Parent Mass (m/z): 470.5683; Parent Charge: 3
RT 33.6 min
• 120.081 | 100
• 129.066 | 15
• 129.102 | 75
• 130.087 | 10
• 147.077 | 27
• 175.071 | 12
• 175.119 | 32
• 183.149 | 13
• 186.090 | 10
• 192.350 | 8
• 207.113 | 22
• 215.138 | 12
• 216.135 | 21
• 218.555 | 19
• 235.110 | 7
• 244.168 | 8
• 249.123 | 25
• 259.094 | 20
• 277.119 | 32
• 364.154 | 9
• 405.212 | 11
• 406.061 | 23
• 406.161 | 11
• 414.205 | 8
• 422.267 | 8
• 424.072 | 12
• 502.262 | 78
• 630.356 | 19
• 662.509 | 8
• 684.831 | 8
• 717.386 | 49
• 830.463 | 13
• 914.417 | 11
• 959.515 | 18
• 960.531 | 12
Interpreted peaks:
y1 175.119
y3 405.212
y4 502.262
y5 630.356
y6 717.386
y8 959.515
b2 175.071
a2 147.077
int SF-CO 207.113
int SK 216.135
int SF 235.110
int FE-CO 249.123
int EE 259.094
int FE 277.119
int FEE 406.161
imm(F) 120.081
Possible sequences:
1. SSFEEISKPTER [firm]
Modified residues: none
Formula: C60H96N16O23
Explained intensity: 63%
Cleavages seen: 7 of 11
Specificity: one end was not made by the enzyme

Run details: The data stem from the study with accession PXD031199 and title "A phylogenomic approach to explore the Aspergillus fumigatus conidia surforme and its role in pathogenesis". The sample: material: conidial surface peptides (trypsin shaving); medium: potato dextrose agar. Digest: trypsin. Instrument | Q Exactive HF.